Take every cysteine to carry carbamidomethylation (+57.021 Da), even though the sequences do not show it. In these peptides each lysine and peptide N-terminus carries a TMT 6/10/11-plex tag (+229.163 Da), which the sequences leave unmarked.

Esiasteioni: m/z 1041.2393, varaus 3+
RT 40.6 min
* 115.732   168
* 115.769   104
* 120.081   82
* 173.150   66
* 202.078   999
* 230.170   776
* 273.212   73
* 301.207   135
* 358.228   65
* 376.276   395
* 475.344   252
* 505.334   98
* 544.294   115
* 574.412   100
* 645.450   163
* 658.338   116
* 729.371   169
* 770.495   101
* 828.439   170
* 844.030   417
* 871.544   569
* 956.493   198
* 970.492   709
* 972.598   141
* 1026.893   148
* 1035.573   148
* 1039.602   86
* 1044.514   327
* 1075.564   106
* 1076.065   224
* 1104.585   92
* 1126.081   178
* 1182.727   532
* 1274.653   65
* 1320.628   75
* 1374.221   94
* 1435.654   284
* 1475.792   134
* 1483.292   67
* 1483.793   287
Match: AGGENAVTDFEDFKPLTPEAVVK (confidence 99%)
Elemental formula: C133[13C]12H228N29[15N]3O43; Monoisotopic mass: 3120.6952 Da; Precursor error: +0.3 ppm; Bond coverage: 17 of 22; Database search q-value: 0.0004; Protein: Hemin ABC transporter substrate-binding protein (EU348_08890, A0A411DLP3); Residues: 200-222; Precursor neutral mass: 3120.696 Da; Order not shown by the fragments: G3-E4, T8-D9, F10-E11, P15-L16, P18-E19
Labelled peaks:
120.081  Imm-F
230.170  cleaved tag
273.212  a1
301.207  b1
358.228  b2
376.276  y1
475.344  y2
505.334  int(FK)
544.294  b4
574.412  y3
645.450  y4
658.338  b5
729.371  b6
770.495  y10++
828.439  b7
844.030  y11++
871.544  y6
970.492  b14++
972.598  y7
1039.602  y14++
1044.514  b9
1075.564  b16++
1076.065  b16++ isotope
1126.081  b17++
1182.727  y9
1274.653  b20++
1320.628  b11
1374.221  y21-NH3++
1435.654  b12

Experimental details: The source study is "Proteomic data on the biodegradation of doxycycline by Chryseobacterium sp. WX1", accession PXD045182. The sample is from Chryseobacterium sp. P567. Recorded for this sample: strain: WX1; material: cells; time: 24 h; medium: doxycycline degradation medium. Cleavage enzyme: trypsin. MS/MS on Orbitrap Exploris 480, fragmentation by HCD.